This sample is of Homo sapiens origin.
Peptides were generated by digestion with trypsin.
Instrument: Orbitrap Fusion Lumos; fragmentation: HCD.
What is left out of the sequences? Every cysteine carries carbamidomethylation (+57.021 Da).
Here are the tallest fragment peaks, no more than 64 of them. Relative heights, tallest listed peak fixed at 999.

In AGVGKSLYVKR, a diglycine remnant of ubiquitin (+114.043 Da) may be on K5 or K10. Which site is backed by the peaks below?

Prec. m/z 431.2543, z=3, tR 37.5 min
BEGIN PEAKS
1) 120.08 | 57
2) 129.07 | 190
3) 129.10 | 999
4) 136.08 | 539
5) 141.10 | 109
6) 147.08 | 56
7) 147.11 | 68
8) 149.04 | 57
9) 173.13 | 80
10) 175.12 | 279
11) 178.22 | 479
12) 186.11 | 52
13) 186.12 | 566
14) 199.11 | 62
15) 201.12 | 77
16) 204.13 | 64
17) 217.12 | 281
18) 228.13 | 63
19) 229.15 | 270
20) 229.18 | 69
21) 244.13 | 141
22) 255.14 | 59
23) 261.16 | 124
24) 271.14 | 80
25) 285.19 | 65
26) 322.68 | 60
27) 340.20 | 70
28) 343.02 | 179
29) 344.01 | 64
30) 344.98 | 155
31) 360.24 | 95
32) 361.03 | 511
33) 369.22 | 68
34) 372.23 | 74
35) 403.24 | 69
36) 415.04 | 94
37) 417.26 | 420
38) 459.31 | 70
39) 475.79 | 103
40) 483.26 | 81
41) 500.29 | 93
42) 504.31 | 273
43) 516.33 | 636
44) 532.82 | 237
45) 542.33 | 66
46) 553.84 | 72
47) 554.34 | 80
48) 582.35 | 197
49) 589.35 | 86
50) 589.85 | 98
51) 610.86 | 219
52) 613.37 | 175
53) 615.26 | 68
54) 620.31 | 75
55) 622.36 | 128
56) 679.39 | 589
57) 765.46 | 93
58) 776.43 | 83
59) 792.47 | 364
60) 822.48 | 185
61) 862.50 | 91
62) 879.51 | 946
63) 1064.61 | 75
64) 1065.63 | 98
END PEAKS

A fit to y3 at 516.33, y4 at 679.39 and y6 at 879.51 is obtained with K10 and not with K5. The modified residue is K10: AGVGKSLYVK[GG]R.

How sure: 0.99
Fragment matches: 129.07 (b2), 136.08 (imm(Y)), 173.13 (SL-28 internal), 175.12 (y1), 186.12 (GK internal), 201.12 (SL internal), 228.13 (b3), 285.19 (VGK internal), 340.20 (y4^2+), 372.23 (VGKS internal), 417.26 (y2), 483.26 (b6-17), 500.29 (b6), 504.31 (y7^2+), 516.33 (y3), 532.82 (y8^2+), 582.35 (y9^2+), 610.86 (y10^2+), 613.37 (b7), 679.39 (y4), 776.43 (b8), 792.47 (y5), 879.51 (y6), 1064.61 (y8)